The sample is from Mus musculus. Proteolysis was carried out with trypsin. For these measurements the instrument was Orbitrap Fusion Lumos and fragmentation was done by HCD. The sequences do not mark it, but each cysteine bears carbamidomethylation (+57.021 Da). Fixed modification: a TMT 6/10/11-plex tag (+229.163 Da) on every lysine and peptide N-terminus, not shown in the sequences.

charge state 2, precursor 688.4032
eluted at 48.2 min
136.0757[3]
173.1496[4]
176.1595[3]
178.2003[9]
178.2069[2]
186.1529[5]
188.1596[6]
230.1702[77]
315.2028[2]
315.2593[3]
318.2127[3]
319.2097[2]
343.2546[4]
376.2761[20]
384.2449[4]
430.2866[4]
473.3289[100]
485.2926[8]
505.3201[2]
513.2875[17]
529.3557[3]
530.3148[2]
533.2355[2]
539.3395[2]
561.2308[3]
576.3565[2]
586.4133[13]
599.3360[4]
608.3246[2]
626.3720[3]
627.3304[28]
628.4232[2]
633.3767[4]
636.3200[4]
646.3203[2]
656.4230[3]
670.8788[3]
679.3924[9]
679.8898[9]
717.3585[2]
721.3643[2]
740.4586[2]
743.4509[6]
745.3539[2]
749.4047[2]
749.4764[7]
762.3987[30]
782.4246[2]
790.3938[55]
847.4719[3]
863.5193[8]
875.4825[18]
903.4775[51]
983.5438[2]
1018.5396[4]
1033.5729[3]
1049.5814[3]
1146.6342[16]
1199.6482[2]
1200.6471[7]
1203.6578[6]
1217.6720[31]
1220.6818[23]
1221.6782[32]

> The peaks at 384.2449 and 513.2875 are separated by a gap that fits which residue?
A difference of 129.0426 is observed; it matches glutamate (E), residue mass 129.0426.

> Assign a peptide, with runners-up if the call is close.
PGENYLPK 90%

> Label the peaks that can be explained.
ion	m/z
imm Y	136.0757
tag ion	230.1702
y1	376.2761
b2	384.2449
y2	473.3289
a3	485.2926
b3	513.2875
y3	586.4133
a4	599.3360
b4	627.3304
p-H2O^2	679.3924
p-NH3^2	679.8898
y4	749.4764
a5	762.3987
b5	790.3938
y5	863.5193
a6	875.4825
b6	903.4775
y7	1049.5814

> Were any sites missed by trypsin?
There are none.

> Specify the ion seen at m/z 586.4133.
The ion at m/z 586.4133 is y3, corresponding to the last 3 residues (LPK), charge 1+.